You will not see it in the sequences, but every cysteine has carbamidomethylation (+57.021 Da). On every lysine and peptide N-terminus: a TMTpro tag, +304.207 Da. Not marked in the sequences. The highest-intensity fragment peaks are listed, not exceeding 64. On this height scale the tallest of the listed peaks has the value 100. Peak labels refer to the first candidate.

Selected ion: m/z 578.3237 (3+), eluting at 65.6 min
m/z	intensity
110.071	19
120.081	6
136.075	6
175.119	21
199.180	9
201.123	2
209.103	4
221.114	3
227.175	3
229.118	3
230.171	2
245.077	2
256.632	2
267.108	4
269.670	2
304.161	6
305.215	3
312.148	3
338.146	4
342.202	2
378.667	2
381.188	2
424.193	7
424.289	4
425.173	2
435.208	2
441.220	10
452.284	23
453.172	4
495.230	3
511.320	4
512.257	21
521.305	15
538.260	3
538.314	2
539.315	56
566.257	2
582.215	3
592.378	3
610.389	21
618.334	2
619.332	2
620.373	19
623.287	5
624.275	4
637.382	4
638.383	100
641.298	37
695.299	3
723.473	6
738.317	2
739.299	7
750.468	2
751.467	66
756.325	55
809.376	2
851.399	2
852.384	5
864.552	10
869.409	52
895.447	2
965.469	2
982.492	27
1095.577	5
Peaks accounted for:
  175.119 y1 +R
  304.161 y2 +E
  441.220 y3 +H
  221.114 y3++
  512.257 y4 +A
  256.632 y4++
  641.298 y5 +E
  756.325 y6 +D
  378.667 y6++
  869.409 y7 +L
  435.208 y7++
  982.492 y8 +I
  1095.577 y9 +I
  452.284 b1 +F
  539.315 b2 +S
  638.383 b3 +V
  751.467 b4 +I
  864.552 b5 +I
  424.193 y3-NH3
  495.230 y4-NH3
  623.287 y5-H2O
  624.275 y5-NH3
  312.148 y5-H2O++
  738.317 y6-H2O
  739.299 y6-NH3
  851.399 y7-H2O
  852.384 y7-NH3
  965.469 y8-NH3
  521.305 b2-H2O
  620.373 b3-H2O
  424.289 a1
  511.320 a2
  610.389 a3
  723.473 a4
  199.180 int. II-CO
  201.123 int. LD-CO
  209.103 int. AH
  227.175 int. II
  229.118 int. LD
  245.077 int. DE
  267.108 int. HE
  338.146 int. EAH
  342.202 int. ILD
  453.172 int. DEAH
  110.071 immonium H
  120.081 immonium F
  305.215 tag ion
Candidate: FSVIILDEAHER
Estimated confidence: very high, 99%
Other contenders: -
Modified residues: only the fixed ones
Monoisotopic mass: 1731.9480 Da
Precursor mass error: +0.7 ppm
Share of listed intensity explained: 94%
Source protein: Probable ATP-dependent RNA helicase DHX40 (DHX40, Q8IX18)
Residues: 167-178
Taxon: Homo sapiens

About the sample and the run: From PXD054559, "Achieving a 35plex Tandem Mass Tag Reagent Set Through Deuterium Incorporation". Biological source: Homo sapiens. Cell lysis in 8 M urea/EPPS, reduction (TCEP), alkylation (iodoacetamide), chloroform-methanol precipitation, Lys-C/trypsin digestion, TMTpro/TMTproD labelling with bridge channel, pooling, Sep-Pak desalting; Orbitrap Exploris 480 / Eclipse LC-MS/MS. Sample conditions: material: cells. Digest: trypsin. How were the ions fragmented? By HCD.